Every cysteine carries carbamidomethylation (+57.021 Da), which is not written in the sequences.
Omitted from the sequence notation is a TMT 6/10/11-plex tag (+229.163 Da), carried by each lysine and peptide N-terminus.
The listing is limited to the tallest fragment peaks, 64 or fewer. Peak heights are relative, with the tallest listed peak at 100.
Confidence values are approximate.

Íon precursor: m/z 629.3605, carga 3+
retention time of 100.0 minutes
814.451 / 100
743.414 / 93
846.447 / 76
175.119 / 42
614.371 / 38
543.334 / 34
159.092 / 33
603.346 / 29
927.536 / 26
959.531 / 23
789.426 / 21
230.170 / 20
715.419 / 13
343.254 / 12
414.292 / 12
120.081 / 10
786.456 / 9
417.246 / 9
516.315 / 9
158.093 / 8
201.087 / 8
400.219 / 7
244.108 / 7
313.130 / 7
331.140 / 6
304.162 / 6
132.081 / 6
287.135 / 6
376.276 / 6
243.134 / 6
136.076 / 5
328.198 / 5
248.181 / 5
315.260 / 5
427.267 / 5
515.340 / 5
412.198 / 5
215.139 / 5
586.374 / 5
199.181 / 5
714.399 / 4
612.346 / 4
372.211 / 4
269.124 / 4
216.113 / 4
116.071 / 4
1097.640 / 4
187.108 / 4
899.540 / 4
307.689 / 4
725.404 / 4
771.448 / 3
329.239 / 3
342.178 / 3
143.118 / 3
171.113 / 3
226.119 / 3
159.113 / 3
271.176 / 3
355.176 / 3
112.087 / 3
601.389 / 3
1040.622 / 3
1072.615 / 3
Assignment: LAEAEALLGWSVLER - very high
Mods: only the fixed ones
Elemental formula: C83[13C]4H141N20[15N]O25
Mass error: +4.5 ppm
Intensity explained: 88%
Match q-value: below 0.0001
Source protein: Malonyl CoA-acyl carrier protein transacylase (Synpcc7942_1456, Q31N83)
Location: 32-46
Protein's organism: Synechococcus elongatus
Fragment assignments: 814.451: b6, 743.414: b5, 846.447: y7, 175.119: y1, 614.371: b4, 543.334: b3, 159.092: imm W, 603.346: y5, 927.536: b7, 959.531: y8, 789.426: y6, 230.170: tag ion, 715.419: a5, 343.254: b1, 414.292: b2, 786.456: a6, 417.246: y3, 516.315: y4, 158.093: y1-NH3, 201.087: int AE, 400.219: y3-NH3, 244.108: int GW, 313.130: int GWS-H2O, 331.140: int GWS, 304.162: y2, 287.135: y2-NH3, 243.134: int LE, 315.260: a1, 515.340: a3, 215.139: int LE-CO, 586.374: a4, 216.113: int GW-CO, 1097.640: b9, 187.108: int SV, 899.540: a7, 725.404: b5-H2O, 143.118: int LG-CO, 171.113: int LG, 159.113: int SV-CO, 112.087: imm R-NH3, 1040.622: b8, 1072.615: y9

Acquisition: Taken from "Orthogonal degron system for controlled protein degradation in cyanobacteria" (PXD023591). The specimen is from Synechococcus elongatus PCC 7942 = FACHB-805. Sample conditions: strain: PCC 7942; method: TMT labelling, nanoLC-MS/MS Q Exactive HF-X, HCD DDA; mixed conditions: uninduced, 2 h induced, 4 h induced degron system (3 replicates each). The proteins were cleaved with trypsin.